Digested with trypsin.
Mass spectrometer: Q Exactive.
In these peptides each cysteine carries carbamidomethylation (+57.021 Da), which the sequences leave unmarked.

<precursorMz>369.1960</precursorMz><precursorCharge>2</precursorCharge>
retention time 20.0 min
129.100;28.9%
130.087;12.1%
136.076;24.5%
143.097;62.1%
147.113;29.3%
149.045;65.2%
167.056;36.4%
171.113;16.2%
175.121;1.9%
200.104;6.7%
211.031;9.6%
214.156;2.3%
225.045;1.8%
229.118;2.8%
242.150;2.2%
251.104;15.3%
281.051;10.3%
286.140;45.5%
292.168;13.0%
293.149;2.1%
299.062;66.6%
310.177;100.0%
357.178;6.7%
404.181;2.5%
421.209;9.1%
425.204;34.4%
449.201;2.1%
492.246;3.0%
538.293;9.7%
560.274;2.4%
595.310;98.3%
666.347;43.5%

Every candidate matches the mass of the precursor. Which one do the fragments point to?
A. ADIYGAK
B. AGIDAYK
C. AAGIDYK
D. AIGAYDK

Candidate C, AAGIDYK. Matched b and y ions: 2 for A, 5 for B, 7 for C and 4 for D.

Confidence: 0.99
Fragment assignments: y1 (147.113); y2 (310.177); y3 (425.204); y4 (538.293); y5 (595.310); y6 (666.347); b3 (200.104); y1-NH3 (130.087); y2-H2O (292.168); y2-NH3 (293.149); int(GI) (171.113); int(ID) (229.118); int(AGI) (242.150); int(GID) (286.140); int(AGID) (357.178); int(GIDY) (449.201); immonium Y (136.076)